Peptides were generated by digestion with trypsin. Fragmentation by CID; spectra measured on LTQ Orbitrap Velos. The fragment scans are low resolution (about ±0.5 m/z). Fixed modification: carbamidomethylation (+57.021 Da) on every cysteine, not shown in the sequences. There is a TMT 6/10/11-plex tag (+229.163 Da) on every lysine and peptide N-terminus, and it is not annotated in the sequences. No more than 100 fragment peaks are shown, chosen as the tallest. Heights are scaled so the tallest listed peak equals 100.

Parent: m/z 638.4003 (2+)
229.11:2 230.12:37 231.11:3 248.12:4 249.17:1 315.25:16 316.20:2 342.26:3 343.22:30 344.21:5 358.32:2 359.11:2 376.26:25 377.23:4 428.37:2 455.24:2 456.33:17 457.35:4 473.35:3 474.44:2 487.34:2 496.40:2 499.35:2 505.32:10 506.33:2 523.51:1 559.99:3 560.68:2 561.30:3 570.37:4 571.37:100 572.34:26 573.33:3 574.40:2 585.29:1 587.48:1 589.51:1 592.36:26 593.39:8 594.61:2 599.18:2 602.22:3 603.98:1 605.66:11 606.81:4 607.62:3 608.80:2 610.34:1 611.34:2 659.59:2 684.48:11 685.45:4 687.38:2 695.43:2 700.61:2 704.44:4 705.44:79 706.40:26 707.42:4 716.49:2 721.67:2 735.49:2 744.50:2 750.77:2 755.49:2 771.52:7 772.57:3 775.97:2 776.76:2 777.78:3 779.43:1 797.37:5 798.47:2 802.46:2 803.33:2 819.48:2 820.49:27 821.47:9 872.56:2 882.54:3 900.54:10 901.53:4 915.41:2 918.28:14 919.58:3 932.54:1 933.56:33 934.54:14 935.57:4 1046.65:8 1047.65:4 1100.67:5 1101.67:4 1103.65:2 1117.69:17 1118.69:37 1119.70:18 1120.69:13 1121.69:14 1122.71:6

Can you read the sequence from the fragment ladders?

Precursor record: m/z 638.4003 | charge 2+ | neutral mass 1274.786 Da.

y series, read from the C-terminus, beginning at water plus a proton (19.018):
y1 376.26: +357.24 = K(+229.16)
y2 505.32: +129.06 = E
y3 592.36: +87.04 = S
y4 705.44: +113.08 = L/I
y5 820.49: +115.05 = D
y6 933.56: +113.07 = L/I
The last y ion falls 342.23 short of MH+, which corresponds to L/I with the terminal +229.16

Here is the b series, read from the N-terminus and starting from a proton (1.007):
b1 343.22: +342.21 = L/I with the terminal +229.16
b2 456.33: +113.11 = L/I
b3 571.37: +115.04 = D
b4 684.48: +113.11 = L/I
b5 771.52: +87.04 = S
b6 900.54: +129.02 = E
Gap between the last b ion and the whole peptide (MH+, less water): 357.24 = K(+229.16)

Match = ILDLSEK, mass (calc.) = 1274.785 Da. The masses do not tell L from I, so that choice is not read from the ladders.

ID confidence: 0.99
Marked peaks: 571.37 b(3), 705.44 y(4), 933.56 y(6), 343.22 b(1), 820.49 y(5), 572.34 b(3) iso1, 592.36 y(3), 706.40 y(4) iso1, 376.26 y(1), 456.33 b(2), 315.25 a(1), 934.54 y(6) iso1, 684.48 b(4), 505.32 y(2), 900.54 b(6), 821.47 y(5) iso1, 593.39 y(3) iso1, 771.52 b(5), 901.53 b(6) iso1, 685.45 b(4) iso1, 457.35 b(2) iso1, 377.23 y(1) iso1, 772.57 b(5) iso1, 882.54 b(6)-H2O, 428.37 a(2), 358.32 y(1)-H2O, 872.56 a(6), 687.38 y(4)-H2O, 506.33 y(2) iso1